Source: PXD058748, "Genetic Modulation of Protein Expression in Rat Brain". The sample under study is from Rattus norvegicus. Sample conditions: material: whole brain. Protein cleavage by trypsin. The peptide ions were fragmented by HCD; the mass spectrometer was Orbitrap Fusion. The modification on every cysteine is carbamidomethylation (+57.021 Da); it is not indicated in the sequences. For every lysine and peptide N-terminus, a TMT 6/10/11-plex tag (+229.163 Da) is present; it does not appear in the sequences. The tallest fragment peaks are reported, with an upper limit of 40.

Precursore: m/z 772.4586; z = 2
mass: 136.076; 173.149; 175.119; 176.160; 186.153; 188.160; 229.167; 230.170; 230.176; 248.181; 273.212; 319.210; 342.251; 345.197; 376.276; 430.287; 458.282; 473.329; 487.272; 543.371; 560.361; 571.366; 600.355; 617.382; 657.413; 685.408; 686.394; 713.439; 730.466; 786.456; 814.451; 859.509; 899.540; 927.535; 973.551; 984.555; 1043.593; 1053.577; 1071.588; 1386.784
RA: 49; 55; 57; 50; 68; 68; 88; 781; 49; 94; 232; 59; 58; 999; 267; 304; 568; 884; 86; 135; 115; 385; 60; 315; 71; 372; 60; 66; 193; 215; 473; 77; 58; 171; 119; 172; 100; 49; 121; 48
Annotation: y(1) at 376.276; y(2) at 473.329; y(3) at 560.361; y(4) at 617.382; y(5) at 730.466; y(6) at 859.509; y(7) at 973.551; b(1) at 345.197; b(2) at 458.282; b(3) at 571.366; b(4) at 685.408; b(5) at 814.451; b(6) at 927.535; b(7) at 984.555; b(8) at 1071.588; y(5)-17 at 713.439; b(8)-18 at 1053.577; a(2) at 430.287; a(3) at 543.371; a(4) at 657.413; a(5) at 786.456; a(6) at 899.540; a(8) at 1043.593; cleaved tag at 230.170
Ranking:
1) DLLNELGSPK (prob. 0.99)
Modified residues: only the fixed ones
Molecular formula: C63[13C]8H120N14[15N]2O21
Precursor error: +0.2 ppm
Matched intensity: 86%
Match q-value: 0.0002
Observed mass: 1542.903 Da